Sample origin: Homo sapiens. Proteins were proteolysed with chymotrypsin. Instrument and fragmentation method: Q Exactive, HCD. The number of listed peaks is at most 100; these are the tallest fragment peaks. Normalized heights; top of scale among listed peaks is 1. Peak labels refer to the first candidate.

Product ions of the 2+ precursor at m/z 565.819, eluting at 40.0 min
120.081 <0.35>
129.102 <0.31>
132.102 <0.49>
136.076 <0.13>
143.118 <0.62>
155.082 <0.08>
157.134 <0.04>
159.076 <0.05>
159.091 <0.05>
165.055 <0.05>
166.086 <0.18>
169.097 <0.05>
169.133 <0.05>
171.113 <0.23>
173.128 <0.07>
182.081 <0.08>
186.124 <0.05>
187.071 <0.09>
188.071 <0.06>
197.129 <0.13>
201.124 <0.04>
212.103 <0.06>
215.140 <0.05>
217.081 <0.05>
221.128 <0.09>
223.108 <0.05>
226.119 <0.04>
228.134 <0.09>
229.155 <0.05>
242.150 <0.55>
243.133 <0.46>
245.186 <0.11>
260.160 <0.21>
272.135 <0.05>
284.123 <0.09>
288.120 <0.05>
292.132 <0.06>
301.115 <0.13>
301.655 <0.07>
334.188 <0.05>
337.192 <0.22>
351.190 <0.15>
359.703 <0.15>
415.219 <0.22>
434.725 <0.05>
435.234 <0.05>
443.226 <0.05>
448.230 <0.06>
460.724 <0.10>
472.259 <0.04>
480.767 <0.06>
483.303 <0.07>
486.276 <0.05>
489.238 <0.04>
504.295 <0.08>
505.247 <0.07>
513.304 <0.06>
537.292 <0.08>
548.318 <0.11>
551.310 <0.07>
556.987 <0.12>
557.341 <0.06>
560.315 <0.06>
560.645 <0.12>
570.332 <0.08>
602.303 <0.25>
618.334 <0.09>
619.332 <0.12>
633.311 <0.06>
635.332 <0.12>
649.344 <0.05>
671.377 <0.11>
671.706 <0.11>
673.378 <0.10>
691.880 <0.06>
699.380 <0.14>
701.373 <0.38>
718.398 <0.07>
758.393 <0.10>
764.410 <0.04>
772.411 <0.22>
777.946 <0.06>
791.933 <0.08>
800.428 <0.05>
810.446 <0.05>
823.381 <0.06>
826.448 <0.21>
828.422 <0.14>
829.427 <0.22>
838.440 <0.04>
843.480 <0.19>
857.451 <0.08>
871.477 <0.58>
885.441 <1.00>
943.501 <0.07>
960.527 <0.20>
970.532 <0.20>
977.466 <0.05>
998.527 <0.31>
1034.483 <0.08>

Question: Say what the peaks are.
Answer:
132.102,y1+
260.160,y2+
513.304,y5+
764.410,y8+
960.527,y10+
480.767,y10++
171.113,b2+
504.295,b5+
618.334,b7+
772.411,b9+
871.477,b10+
242.150,y2-H2O+
243.133,y2-NH3+
943.501,y10-NH3+
143.118,a2+
843.480,a10+
212.103,internal GGP
334.188,internal PVH
448.230,internal PVHGG

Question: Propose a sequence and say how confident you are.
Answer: GLPVHGGPGVQL
Confidence: 99%